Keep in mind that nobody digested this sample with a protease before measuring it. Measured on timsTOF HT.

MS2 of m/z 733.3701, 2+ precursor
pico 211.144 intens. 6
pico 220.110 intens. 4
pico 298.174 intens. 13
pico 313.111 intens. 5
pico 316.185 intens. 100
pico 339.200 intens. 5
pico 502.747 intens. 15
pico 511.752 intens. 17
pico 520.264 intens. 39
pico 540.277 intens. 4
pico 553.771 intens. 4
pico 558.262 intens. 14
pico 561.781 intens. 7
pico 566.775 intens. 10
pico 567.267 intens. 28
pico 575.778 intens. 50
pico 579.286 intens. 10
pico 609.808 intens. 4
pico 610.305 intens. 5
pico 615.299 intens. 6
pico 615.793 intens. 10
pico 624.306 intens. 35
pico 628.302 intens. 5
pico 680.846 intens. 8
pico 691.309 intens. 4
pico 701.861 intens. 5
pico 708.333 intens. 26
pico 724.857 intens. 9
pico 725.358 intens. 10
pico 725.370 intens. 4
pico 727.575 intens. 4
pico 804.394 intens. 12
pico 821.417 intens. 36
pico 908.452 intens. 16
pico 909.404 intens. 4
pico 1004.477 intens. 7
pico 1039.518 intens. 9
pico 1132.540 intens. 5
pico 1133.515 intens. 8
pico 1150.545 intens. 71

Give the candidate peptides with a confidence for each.
QIHEAEISNQPLS (high)

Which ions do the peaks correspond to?
211.144,internal-PL
298.174,y3-H2O
316.185,y3
339.200,internal-QPL
502.747,b9-H2O++
511.752,b9++
540.277,y5-H2O
566.775,b10-H2O++
567.267,b10-NH3++
575.778,b10++
579.286,b5
615.299,b11-H2O++
615.793,b11-NH3++
624.306,b11++
628.302,y6-NH3
680.846,b12++
691.309,b6-NH3
708.333,b6
724.857,prec-NH3++
725.358,prec-NH3++ isotope
804.394,b7-NH3
821.417,b7
908.452,b8
1004.477,b9-H2O
1132.540,b10-H2O
1133.515,b10-NH3
1150.545,b10

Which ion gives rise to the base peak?
It is y3 at m/z 316.185: the last 3 residues (PLS), charge 1+.

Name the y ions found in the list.
y3.

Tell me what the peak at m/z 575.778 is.
That's b10++ at m/z 575.778, in other words the first 10 residues (QIHEAEISNQ), charge 2+.

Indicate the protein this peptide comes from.
CUB and zona pellucida-like domain-containing protein 1 (Cuzd1, P70412), residues 555 to 567.